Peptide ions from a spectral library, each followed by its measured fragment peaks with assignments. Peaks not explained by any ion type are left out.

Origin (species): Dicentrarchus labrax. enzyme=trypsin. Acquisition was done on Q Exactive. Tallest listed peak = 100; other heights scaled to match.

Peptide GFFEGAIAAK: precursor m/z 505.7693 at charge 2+
(120.081 : 100) <immonium F>
(177.102 : 54) <a2>
(86.097 : 34) <immonium L/I>
(530.329 : 25) <y6>
(659.372 : 13) <y7>
(205.097 : 13) <b2>
(289.187 : 13) <y3>
(249.123 : 12) <int(FE-CO)>
(218.150 : 8) <y2>
(277.118 : 7) <int(FE)>
(147.113 : 7) <y1>
(806.440 : 7) <y8>
(129.102 : 7) <y1-H2O>
(84.081 : 4) <immonium K-NH3>
(402.271 : 4) <y4>
(242.150 : 4) <int(GAI)>
(313.187 : 4) <int(GAIA)>
(130.086 : 3) <y1-NH3>
(334.139 : 3) <int(FEG)>
(405.176 : 3) <int(FEGA)>
(641.361 : 3) <y7-H2O>
(258.108 : 3) <int(EGA)>
(157.133 : 2) <int(AI-CO)>
(352.166 : 2) <b3>
(201.123 : 2) <y2-NH3>
(102.055 : 2) <immonium E>
(185.128 : 2) <int(AI)>
(473.308 : 2) <y5>
(200.139 : 1) <y2-H2O>
Est. probability: 0.99

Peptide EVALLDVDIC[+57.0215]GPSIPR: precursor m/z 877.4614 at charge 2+
(1228.599 : 100) <y11>
(1014.504 : 77) <y9>
(300.155 : 65) <b3>
(1341.685 : 49) <y12>
(786.392 : 45) <y7>
(201.123 : 44) <a2>
(899.476 : 43) <y8>
(413.240 : 42) <b4>
(272.172 : 40) <y2>
(229.118 : 39) <b2>
(1113.571 : 39) <y10>
(626.362 : 32) <y6>
(282.145 : 25) <b3-H2O>
(185.129 : 25) <int(AL)>
(395.228 : 20) <b4-H2O>
(175.119 : 20) <y1>
(157.134 : 17) <int(AL-CO)>
(342.202 : 13) <int(LLD)>
(569.341 : 11) <y5>
(171.113 : 10) <int(VA)>
(274.121 : 10) <int(IC[+57.0215])>
(1525.803 : 9) <y14>
(1454.771 : 9) <y13>
(211.108 : 8) <b2-H2O>
(508.313 : 7) <b5-H2O>
(199.181 : 7) <int(LL-CO)>
(623.340 : 6) <b6-H2O>
(155.082 : 5) <int(GP)>
(143.118 : 5) <int(VA-CO)>
(227.175 : 5) <int(LL)>
(385.242 : 5) <a4>
(255.145 : 5) <y2-NH3>
Est. probability: 0.99

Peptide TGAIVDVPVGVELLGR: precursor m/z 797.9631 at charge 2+
(939.562 : 100) <y9>
(230.113 : 36) <b3>
(1153.657 : 29) <y11>
(1252.728 : 21) <y12>
(1038.630 : 18) <y10>
(343.198 : 13) <b4>
(159.076 : 13) <b2>
(315.203 : 13) <a4>
(557.293 : 9) <b6>
(169.133 : 7) <int(VP-CO)>
(242.150 : 6) <int(GAI)>
(743.442 : 6) <y7>
(197.128 : 5) <int(VP)>
(442.266 : 5) <b5>
(254.150 : 5) <int(PVG)>
(175.119 : 5) <y1>
(539.282 : 4) <b6-H2O>
(325.187 : 4) <b4-H2O>
(842.509 : 4) <y8>
(328.187 : 4) <int(IVD)>
(414.272 : 3) <a5>
(232.140 : 3) <y2>
(458.308 : 3) <y4>
(345.224 : 3) <y3>
(656.362 : 3) <b7>
Est. probability: 0.99